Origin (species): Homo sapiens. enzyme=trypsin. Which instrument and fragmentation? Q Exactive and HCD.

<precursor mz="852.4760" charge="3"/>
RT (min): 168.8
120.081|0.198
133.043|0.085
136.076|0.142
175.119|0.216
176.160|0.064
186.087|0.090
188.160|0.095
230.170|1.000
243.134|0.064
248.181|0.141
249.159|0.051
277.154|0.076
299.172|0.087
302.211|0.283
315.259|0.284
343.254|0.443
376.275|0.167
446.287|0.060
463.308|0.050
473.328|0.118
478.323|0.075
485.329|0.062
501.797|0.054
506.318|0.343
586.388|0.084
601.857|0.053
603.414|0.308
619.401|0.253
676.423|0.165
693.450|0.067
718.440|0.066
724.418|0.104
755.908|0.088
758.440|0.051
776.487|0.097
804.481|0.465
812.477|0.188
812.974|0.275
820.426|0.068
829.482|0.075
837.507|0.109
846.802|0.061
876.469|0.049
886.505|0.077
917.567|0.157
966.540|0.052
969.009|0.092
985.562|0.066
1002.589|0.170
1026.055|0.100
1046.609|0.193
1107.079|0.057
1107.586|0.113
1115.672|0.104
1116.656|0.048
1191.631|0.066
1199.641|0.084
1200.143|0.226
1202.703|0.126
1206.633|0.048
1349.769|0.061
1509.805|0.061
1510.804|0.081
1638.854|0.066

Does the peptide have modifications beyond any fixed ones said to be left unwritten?
Yes. Modification list: a TMT 6/10/11-plex tag on the N-terminus, carbamidomethylation on C8 and a TMT 6/10/11-plex tag on K17.

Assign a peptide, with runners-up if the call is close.
  [+229.1629]-IYLGQLEC[+57.0215]FSLGNLDAK[+229.1629]R 99%

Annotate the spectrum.
- cleaved tag, 230.170
- b5+, 804.481
- b1+, 343.254
- b2+, 506.318
- y3+, 603.414
- a1+, 315.259
- y3++, 302.211
- b3+, 619.401
- y1+, 175.119
- imm(F), 120.081
- b7+, 1046.609
- y7+, 1002.589
- b4+, 676.423
- b6+, 917.567
- imm(Y), 136.076
- y9+, 1202.703
- y17++ isotope, 1107.586
- y8+, 1115.672
- a5+, 776.487
- y15++, 969.009
- internal-GQ, 186.087
- internal-LGQ, 299.172
- imm(C(cam)), 133.043
- y3-NH3+, 586.388
- y11+ isotope, 1510.804
- internal-YL, 277.154
- a2+, 478.323
- y7-NH3+, 985.562
- y12+, 1638.854
- y4+, 718.440
- internal-LE, 243.134
- y10+, 1349.769
- y11+, 1509.805
- precursor-NH3+++, 846.802
- y17++, 1107.079
- y7++, 501.797
- y9++, 601.857
- internal-YL-CO, 249.159
- y13++, 876.469
- b8+, 1206.633